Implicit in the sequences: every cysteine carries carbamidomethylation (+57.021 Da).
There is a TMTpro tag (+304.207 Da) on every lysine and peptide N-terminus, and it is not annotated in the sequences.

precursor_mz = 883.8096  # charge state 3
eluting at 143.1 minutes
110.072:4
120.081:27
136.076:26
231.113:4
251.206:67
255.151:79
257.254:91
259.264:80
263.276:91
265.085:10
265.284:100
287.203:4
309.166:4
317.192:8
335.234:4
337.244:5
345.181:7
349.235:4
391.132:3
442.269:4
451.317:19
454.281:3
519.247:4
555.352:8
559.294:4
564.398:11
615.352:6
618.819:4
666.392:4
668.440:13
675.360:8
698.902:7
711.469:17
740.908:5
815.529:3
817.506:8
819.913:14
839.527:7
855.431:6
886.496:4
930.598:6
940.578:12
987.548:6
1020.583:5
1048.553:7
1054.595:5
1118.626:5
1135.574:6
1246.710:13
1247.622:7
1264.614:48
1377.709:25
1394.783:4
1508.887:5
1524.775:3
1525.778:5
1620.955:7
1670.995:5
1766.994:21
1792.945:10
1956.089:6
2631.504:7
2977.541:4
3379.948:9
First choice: HILYGCSELFNATQFIK
Conf.: 99%
Mods: only the fixed ones; Theoretical neutral mass: 2648.4282 Da; Explained intensity: 27%; Backbone bonds with an ion: 14 of 16; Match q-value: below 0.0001; Order not shown by the fragments: Y4-C6
Fragment matches: 110.072 (H immonium); 120.081 (F immonium); 136.076 (Y immonium); 442.269 (b1); 451.317 (y1); 555.352 (b2); 559.294 (b7-H2O 2+); 564.398 (y2); 668.440 (b3); 711.469 (y3); 819.913 (b11 2+); 839.527 (y4); 855.431 (b12 2+); 940.578 (y5); 1048.553 (b6); 1135.574 (b7); 1264.614 (b8); 1377.709 (b9); 1524.775 (b10); 1525.778 (b10 isotope)

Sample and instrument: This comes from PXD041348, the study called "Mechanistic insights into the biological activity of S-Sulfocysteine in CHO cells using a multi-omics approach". Species sampled: Cricetulus griseus. Sample details: run type: fraction series; strain: CHO-K1 GS; material: cells; extract: tryptic peptides, high pH reversed-phase fraction; fraction: fraction 4. Proteolysis was carried out with trypsin. Instrument for these spectra: timsTOF Pro.